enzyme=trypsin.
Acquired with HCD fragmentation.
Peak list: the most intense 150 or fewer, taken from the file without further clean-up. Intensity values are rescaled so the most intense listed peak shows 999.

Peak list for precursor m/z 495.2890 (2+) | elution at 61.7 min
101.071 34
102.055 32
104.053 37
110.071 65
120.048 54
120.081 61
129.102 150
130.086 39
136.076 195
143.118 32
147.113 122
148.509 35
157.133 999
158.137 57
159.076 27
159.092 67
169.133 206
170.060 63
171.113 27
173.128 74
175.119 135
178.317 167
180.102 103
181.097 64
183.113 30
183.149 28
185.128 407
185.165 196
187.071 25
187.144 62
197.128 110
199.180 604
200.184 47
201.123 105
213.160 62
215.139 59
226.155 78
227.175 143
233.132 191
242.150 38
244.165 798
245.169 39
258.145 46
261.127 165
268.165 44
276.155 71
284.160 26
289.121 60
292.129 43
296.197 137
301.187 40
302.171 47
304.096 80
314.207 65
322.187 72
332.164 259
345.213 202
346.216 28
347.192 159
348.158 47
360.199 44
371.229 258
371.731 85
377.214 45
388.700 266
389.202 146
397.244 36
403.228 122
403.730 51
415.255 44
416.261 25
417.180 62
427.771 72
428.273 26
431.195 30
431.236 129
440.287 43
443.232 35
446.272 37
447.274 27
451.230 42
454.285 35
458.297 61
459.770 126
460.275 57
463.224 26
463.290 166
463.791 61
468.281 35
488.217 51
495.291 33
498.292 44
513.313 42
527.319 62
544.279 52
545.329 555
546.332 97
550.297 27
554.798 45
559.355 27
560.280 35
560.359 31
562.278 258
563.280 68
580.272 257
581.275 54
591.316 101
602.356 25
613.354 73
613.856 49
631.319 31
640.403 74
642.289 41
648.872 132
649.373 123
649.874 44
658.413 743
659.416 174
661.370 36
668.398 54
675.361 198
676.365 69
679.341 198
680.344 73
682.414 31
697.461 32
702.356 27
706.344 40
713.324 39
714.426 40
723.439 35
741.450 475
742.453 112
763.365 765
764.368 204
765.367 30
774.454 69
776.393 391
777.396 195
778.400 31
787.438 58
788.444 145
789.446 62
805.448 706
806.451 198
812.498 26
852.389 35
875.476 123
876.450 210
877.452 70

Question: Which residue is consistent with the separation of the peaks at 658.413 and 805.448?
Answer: The step is 147.035; methionine (M) with oxidation has residue mass 147.035 and matches it.

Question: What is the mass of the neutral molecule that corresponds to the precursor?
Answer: That works out to 988.563 Da: (m/z − 1.00728) × 2.

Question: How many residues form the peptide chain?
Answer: Length: 9 residues.

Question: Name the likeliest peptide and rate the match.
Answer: ALM(+15.99)ISLTPK 99%

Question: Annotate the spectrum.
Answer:
104.05	immonium M
129.10	y1-H2O
130.09	y1-NH3
147.11	y1
157.13	a2
158.14	a2 iso1
185.13	b2
226.16	y2-H2O
244.17	y2
245.17	y2 iso1
268.17	b3-CH4SO
284.16	int SLT-H2O
296.20	int ISL-H2O
302.17	int SLT
314.21	int ISL
332.16	b3
345.21	y3
346.22	y3 iso1
348.16	int M(+15.99)IS
371.23	y7-CH4SO++
371.73	y7-CH4SO++ iso1
403.23	y7++
403.73	y7++ iso1
415.26	int ISLT
416.26	int ISLT iso1
427.77	y8-CH4SO++
428.27	y8-CH4SO++ iso1
440.29	y4-H2O
458.30	y4
459.77	y8++
460.28	y8++ iso1
463.29	prec-CH4SO++
463.79	prec-CH4SO++ iso1
468.28	b5-CH4SO
495.29	prec++
527.32	y5-H2O
545.33	y5
546.33	y5 iso1
640.40	y6-H2O
658.41	y6
659.42	y6 iso1
682.41	b7-CH4SO
741.45	y7-CH4SO
742.45	y7-CH4SO iso1
787.44	y7-H2O
805.45	y7
806.45	y7 iso1

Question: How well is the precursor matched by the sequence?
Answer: The calculated value is m/z 495.2886, and the resulting error is +0.8 ppm.

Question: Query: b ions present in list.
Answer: b2 and b3.

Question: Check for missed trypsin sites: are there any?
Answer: There are none.

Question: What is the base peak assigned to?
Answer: The ion a2 accounts for m/z 157.133: the first 2 residues (AL), charge 1+, minus CO.